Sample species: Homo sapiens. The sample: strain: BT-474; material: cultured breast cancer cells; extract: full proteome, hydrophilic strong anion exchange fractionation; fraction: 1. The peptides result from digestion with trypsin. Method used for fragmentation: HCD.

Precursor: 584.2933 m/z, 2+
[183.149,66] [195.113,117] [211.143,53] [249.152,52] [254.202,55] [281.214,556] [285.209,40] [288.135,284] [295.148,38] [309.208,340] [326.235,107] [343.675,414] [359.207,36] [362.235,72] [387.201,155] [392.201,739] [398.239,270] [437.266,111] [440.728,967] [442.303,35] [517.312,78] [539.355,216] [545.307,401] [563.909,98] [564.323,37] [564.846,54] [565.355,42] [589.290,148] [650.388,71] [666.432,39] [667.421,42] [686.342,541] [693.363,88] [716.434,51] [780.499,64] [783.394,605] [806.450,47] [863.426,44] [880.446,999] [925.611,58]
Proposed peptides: {"[Carbamyl]-MLPPPPMWR": "99%"}
Modified residues: carbamylation on the N-terminus
Formula: C54H82N14O11S2
Precursor error: -0.7 ppm
Explained intensity: 61%
Protein: RNA-binding protein with serine-rich domain 1 (RNPS1, Q15287)
Position in protein: 256-264
Protein's organism: Homo sapiens
Precursor neutral mass: 1166.572 Da
Peaks accounted for:
  589.290 y(4)
  295.148 y(4)++
  686.342 y(5)
  343.675 y(5)++
  783.394 y(6)
  392.201 y(6)++
  880.446 y(7)
  440.728 y(7)++
  288.135 b(2)
  863.426 y(7)-NH3
  183.149 internal LP-CO
  195.113 internal PP
  211.143 internal LP